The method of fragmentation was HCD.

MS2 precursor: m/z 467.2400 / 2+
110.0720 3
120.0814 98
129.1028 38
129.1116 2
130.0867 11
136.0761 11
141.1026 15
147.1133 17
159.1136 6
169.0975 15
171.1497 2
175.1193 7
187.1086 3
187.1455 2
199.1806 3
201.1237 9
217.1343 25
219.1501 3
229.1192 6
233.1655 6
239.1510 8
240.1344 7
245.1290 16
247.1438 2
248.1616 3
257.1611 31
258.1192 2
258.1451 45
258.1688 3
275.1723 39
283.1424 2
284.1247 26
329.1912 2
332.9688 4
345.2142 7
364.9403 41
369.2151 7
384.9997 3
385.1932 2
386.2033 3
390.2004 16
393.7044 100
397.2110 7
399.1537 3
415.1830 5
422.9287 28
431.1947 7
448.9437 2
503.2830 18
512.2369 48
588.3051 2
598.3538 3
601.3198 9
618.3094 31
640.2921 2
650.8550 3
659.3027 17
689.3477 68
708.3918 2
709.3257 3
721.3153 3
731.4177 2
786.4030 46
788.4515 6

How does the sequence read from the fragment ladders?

The 2+ precursor ion, m/z 467.2400, has neutral mass 932.465 Da.

Here is the y series, read from the C-terminus and starting from water plus a proton (19.018):
y1 147.1133: +128.0955 = K
y2 275.1723: +128.0590 = Q
y3 390.2004: +115.0281 = D
y4 503.2830: +113.0826 = L/I
y5 618.3094: +115.0264 = D
y6 689.3477: +71.0383 = A
y7 786.4030: +97.0553 = P
What remains between the final y ion and the whole peptide (MH+)? 147.07 = F

Take a proton (1.007) as the start and read the b series from the N-terminus:
b2 245.1290: +244.1217 = a gap (could be F + P, or L/I + M, in either order)
b? 431.1947: +186.0657 = a gap (could be W, or A + D, or E + G, in either order)
b? 659.3027: +228.1080 = a gap (could be D + L/I, or E + V, or M + P, in either order)
The gap from the last b ion to the whole peptide (MH+, less water) is 256.16, which corresponds to a gap (could be K + Q, in either order)

Sequence matched: FPADIDQK (theoretical mass 932.460 Da). The ladders do not distinguish L from I.

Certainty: very high
Peaks accounted for:
120.0814	immonium F
129.1028	y1-H2O
130.0867	y1-NH3
141.1026	int. PA-CO
147.1133	y1
169.0975	int. PA
201.1237	int. DI-CO
217.1343	a2
229.1192	int. DI
245.1290	b2
257.1611	y2-H2O
258.1451	y2-NH3
275.1723	y2
284.1247	int. PAD
385.1932	y7-NH3²⁺
390.2004	y3
393.7044	y7²⁺
397.2110	int. PADI
415.1830	int. ADID
431.1947	b4
503.2830	y4
512.2369	int. PADID
618.3094	y5
640.2921	int. PADIDQ
659.3027	b6
689.3477	y6
786.4030	y7